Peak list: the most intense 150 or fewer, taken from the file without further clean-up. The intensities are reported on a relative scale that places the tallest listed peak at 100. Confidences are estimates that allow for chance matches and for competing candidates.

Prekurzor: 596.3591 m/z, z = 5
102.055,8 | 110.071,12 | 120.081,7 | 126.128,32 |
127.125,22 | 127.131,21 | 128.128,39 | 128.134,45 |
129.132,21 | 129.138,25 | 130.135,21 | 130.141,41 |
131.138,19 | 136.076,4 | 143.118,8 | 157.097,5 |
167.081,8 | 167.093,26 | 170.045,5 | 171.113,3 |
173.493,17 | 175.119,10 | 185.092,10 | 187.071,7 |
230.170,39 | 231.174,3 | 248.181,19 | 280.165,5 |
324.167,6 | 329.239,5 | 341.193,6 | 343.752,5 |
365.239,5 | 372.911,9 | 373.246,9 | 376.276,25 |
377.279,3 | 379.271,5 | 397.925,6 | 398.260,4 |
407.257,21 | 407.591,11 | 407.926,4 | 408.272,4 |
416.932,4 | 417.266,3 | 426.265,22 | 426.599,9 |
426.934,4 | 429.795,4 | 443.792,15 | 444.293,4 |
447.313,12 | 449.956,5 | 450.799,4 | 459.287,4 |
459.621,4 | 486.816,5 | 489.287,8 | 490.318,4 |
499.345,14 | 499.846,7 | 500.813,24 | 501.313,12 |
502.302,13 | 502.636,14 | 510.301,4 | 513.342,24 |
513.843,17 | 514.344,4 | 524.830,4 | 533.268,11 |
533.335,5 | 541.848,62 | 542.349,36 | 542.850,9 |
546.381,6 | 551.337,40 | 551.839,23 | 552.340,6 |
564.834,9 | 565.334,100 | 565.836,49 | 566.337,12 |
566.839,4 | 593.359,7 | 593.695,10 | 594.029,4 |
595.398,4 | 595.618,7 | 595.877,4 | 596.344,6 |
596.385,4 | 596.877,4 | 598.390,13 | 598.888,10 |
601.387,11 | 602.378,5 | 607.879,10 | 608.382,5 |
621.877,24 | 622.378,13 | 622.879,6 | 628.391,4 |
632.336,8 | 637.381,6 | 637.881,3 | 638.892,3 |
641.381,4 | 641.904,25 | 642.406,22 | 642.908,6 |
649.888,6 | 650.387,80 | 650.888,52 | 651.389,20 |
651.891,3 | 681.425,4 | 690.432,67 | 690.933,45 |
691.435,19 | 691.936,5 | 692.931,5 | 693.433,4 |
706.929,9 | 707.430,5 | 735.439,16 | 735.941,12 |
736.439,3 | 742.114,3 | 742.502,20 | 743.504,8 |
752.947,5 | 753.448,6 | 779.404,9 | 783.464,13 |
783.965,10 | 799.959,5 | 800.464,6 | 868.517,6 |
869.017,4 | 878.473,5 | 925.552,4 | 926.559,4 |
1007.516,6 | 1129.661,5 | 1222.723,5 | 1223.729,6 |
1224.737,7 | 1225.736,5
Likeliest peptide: [+229.1629]-VK[+229.1629]AENEIGIGEPSLPSRPVVAK[+229.1629] - almost certain
Modifications: a TMT 6/10/11-plex tag on the N-terminus, a TMT 6/10/11-plex tag on K2 and a TMT 6/10/11-plex tag on K22
Ions assigned: Imm-E (102.055) | reporter ion (126.128) | reporter ion (127.125) | reporter ion (127.131) | reporter ion (128.128) | reporter ion (128.134) | reporter ion (129.132) | reporter ion (129.138) | reporter ion (130.135) | reporter ion (130.141) | reporter ion (131.138) | int(IG-CO) (143.118) | int(PS-CO) (157.097) | int(PS-H2O) (167.081) | int(IG) (171.113) | int(PS) (185.092) | int(GE) (187.071) | tag ion (230.170) | tag ion M+1 (231.174) | b1 (329.239) | int(PSR) (341.193) | b2^2+ (343.752) | y1 (376.276) | y1 M+1 (377.279) | b3^2+ (379.271) | b4^2+ (443.792) | b4^2+ M+1 (444.293) | y2 (447.313) | b5^2+ (500.813) | b5^2+ M+1 (501.313) | y8-NH3^2+ (533.335) | y8^2+ (541.848) | y8^2+ M+1 (542.349) | y8^2+ M+2 (542.850) | y3 (546.381) | b6^2+ (565.334) | b6^2+ M+1 (565.836) | b6^2+ M+2 (566.337) | b6^2+ M+3 (566.839) | y9^2+ (598.390) | y9^2+ M+1 (598.888) | b7^2+ (621.877) | b7^2+ M+1 (622.378) | b7^2+ M+2 (622.879) | b8-H2O^2+ (641.381) | y10^2+ (641.904) | y10^2+ M+1 (642.406) | y10^2+ M+2 (642.908) | b8^2+ (650.387) | b8^2+ M+1 (650.888) | b8^2+ M+2 (651.389) | b8^2+ M+3 (651.891) | y11-H2O^2+ (681.425) | y11^2+ (690.432) | y11^2+ M+1 (690.933) | y11^2+ M+2 (691.435) | y11^2+ M+3 (691.936) | b9^2+ (706.929) | b9^2+ M+1 (707.430) | b10^2+ (735.439) | b10^2+ M+1 (735.941) | b10^2+ M+2 (736.439) | y5 (742.502) | y5 M+1 (743.504) | y13^2+ (783.464) | y13^2+ M+1 (783.965) | b11^2+ (799.959) | b11^2+ M+1 (800.464) | y15^2+ (868.517) | y15^2+ M+1 (869.017) | b6 (1129.661) | b7-H2O (1224.737) | b7-H2O M+1 (1225.736)

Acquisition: In terms of species, the sample is from Sus scrofa domesticus. Sample conditions: strain: Large White; material: myocardial tissue. Proteins were digested with trypsin. The instrument was Orbitrap Fusion, and the fragmentation method was HCD.